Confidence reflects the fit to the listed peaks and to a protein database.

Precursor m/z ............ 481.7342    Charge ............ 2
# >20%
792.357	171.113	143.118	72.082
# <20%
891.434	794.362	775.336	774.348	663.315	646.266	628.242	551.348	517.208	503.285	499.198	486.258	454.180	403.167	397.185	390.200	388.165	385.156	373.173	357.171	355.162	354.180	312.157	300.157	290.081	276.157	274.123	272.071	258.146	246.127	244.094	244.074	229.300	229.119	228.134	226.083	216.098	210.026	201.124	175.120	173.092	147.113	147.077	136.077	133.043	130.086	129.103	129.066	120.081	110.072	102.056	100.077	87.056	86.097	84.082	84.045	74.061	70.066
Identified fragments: V immonium 72.082, E-18 immonium 84.045, K-17 immonium 84.082, L/I immonium 86.097, N immonium 87.056, E immonium 102.056, y1-18 129.103, y1-17 130.086, C(cam) immonium 133.043, a2 143.118, y1 147.113, b2 171.113, int VE-28 201.124, int NE-28 216.098, int NE-18 226.083, int IN 228.134, int VE 229.119, int NE 244.094, int C(cam)I-28 246.127, y2-18 258.146, int EC(cam)-18 272.071, int C(cam)I 274.123, y2 276.157, int EC(cam) 290.081, b3 300.157, y3-17 373.173, int EC(cam)I-18 385.156, y6-17^2 388.165, y3 390.200, int EC(cam)I 403.167, y4-17 486.258, y4 503.285, int EC(cam)IN 517.208, y5 663.315, y6-18 774.348, y6-17 775.336, y6 792.357, y7 891.434
Candidates:
- AVEC(cam)INEK - firm
Elemental formula: C39H67N11O15S | Monoisotopic mass: 961.4539 Da | Precursor mass error: -0.0 ppm | Share of listed intensity explained: 89% | Backbone bonds with an ion: 7 of 7 | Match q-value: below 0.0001 | Organism: Gibberella zeae | Precursor neutral mass: 961.454 Da

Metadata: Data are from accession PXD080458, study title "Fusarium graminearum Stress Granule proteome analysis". Taxonomy: Fusarium graminearum. Sample conditions: extract: stress granule-enriched fraction. Protease for the digest: trypsin. For these measurements the instrument was Q Exactive.